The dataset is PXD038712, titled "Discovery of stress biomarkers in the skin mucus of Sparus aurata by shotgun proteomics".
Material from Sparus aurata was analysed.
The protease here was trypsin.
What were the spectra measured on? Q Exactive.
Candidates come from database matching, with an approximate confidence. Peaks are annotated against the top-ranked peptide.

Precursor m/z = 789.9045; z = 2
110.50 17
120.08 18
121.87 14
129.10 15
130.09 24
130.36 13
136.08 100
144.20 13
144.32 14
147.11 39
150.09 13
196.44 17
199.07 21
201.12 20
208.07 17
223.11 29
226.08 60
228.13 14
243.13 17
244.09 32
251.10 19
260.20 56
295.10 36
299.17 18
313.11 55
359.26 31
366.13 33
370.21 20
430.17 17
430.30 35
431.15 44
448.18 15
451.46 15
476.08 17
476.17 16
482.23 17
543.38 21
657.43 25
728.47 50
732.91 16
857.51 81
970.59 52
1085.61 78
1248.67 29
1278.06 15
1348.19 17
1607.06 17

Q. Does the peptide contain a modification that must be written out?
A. No, none.

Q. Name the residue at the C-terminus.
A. It is lysine (K).

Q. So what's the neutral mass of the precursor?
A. The expression (m/z − 1.00728) × 2 evaluates to 1577.794 Da.

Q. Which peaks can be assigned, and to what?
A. y1 147.11 | y2 260.20 | y3 359.26 | y4 430.30 | y5 543.38 | y6 657.43 | y7 728.47 | y8 857.51 | y9 970.59 | y10 1085.61 | y11 1248.67 | b2 244.09 | y1-H2O 129.10 | y1-NH3 130.09 | b2-H2O 226.08 | b3-H2O 313.11 | b4-H2O 476.17 | int. SY-CO 223.11 | int. NL 228.13 | int. LE 243.13 | int. SY 251.10 | int. ANL 299.17 | int. SYD 366.13 | int. ANLA 370.21 | imm Y 136.08

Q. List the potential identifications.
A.
1) ENSYDLEANLAVLK 99%